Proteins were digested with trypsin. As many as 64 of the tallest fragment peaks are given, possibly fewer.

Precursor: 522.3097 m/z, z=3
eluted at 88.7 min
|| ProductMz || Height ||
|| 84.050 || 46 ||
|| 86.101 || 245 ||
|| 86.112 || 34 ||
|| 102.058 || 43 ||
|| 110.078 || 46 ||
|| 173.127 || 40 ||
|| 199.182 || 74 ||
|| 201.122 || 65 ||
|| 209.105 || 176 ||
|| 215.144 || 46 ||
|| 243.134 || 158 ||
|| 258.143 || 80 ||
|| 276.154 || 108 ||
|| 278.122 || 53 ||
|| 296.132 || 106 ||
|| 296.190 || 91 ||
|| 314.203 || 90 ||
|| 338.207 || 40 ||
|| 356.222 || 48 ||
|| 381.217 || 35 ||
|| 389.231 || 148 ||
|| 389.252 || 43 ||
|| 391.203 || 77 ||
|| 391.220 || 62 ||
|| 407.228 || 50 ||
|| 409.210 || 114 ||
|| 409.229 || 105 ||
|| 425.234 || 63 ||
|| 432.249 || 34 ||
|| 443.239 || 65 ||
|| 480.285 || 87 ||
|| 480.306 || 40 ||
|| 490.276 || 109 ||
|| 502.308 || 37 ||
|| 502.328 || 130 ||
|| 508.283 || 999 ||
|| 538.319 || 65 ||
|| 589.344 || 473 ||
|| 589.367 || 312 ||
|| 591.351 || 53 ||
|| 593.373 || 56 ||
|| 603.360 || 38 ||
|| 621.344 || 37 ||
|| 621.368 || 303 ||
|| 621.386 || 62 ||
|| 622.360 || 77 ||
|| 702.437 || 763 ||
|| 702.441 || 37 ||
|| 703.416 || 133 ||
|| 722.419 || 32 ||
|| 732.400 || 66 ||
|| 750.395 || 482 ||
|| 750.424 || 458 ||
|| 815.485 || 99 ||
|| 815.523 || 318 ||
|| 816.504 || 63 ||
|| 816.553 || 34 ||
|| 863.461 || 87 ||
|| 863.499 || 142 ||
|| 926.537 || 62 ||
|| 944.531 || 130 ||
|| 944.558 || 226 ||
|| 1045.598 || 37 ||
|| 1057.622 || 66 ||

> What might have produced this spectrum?
HASIVIEIISLLEK
Certainty: confident, 99%

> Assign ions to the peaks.
y2 276.154
y4 502.328
y5 589.367
y6 702.441
y7 815.523
y8 944.558
b2 209.105
b3 296.132
b5 508.283
b6 621.368
b7 750.424
b8 863.499
b8^2 432.249
y2-H2O 258.143
b3-H2O 278.122
b4-H2O 391.203
b5-H2O 490.276
b6-H2O 603.360
b7-H2O 732.400
b10-H2O 1045.598
a6 593.373
a7 722.419
internal-SI-CO 173.127
internal-SI 201.122
internal-IE 243.134